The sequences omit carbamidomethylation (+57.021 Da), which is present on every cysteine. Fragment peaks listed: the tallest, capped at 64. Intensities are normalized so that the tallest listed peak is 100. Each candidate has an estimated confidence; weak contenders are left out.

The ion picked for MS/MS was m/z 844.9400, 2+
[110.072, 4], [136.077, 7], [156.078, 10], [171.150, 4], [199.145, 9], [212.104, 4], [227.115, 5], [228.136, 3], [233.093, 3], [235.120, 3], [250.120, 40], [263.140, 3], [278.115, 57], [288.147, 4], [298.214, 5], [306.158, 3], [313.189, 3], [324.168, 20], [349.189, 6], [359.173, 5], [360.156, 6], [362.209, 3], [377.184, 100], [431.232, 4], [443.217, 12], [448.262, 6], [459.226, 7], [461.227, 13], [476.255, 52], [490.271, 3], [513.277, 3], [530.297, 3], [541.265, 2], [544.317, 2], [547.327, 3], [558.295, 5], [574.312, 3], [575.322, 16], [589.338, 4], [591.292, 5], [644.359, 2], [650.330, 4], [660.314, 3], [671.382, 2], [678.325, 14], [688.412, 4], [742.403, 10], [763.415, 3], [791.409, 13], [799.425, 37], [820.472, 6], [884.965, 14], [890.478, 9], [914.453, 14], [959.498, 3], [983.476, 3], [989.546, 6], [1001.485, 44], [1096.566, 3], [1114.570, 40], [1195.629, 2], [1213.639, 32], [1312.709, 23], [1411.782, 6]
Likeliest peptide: NYVVVLSDGPALHPAH
Assignment confidence: 90%
Chemical formula: C77H117N21O22
Matched intensity: 84%
Backbone bonds with an ion: 13 of 15
Protein match: Cytoplasmic protein NCK2 (NCK2, O43639)
Stretches of unproven order: N1-Y2, P10-A11
Peak assignments: [(110.072, "imm(H)"), (136.077, "imm(Y)"), (156.078, "y1"), (171.150, "internal VV-CO"), (199.145, "internal VV"), (227.115, "y2"), (235.120, "internal HP"), (250.120, "a2"), (263.140, "internal YV"), (278.115, "b2"), (298.214, "internal VVV"), (306.158, "y3-H2O"), (324.168, "y3"), (349.189, "a3"), (359.173, "b3-H2O"), (360.156, "b3-NH3"), (362.209, "internal YVV"), (377.184, "b3"), (443.217, "y4-H2O"), (448.262, "a4"), (459.226, "b4-NH3"), (461.227, "y4"), (476.255, "b4"), (547.327, "a5"), (558.295, "b5-NH3"), (574.312, "y5"), (575.322, "b5"), (671.382, "b6-NH3"), (688.412, "b6"), (742.403, "y7"), (799.425, "y8"), (914.453, "y9"), (983.476, "y10-H2O"), (1001.485, "y10"), (1096.566, "y11-H2O"), (1114.570, "y11"), (1195.629, "y12-H2O"), (1213.639, "y12"), (1312.709, "y13"), (1411.782, "y14")]

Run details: The sample was taken from Homo sapiens. Tandem mass spectra were obtained by HCD.